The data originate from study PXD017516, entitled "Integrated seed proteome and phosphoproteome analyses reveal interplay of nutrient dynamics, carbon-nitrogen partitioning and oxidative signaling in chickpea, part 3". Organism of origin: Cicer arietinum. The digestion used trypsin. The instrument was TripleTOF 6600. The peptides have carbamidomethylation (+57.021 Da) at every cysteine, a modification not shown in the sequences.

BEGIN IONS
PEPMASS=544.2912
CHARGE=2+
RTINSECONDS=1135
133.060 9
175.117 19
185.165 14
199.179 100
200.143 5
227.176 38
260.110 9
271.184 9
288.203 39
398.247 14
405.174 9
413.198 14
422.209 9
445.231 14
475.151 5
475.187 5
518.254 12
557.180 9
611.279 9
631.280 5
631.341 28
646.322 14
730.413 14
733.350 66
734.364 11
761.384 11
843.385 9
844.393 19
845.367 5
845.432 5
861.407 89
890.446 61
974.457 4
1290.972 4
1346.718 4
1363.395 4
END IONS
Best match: LIQSQDDIR, probability 99%
Calculated mass: 1086.5669 Da; Mass error: +0.8 ppm; Explained intensity: 60%; Cleavages seen: 6 of 8; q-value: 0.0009; Precursor neutral mass: 1086.568 Da; Stretches of unproven order: none
Annotated peaks:
- y1, 175.117
- y2, 288.203
- y4, 518.254
- y5, 646.322
- y6, 733.350
- y7, 861.407
- b2, 227.176
- y7-H2O, 843.385
- y7-NH3, 844.393
- y7-H2O++, 422.209
- a2, 199.179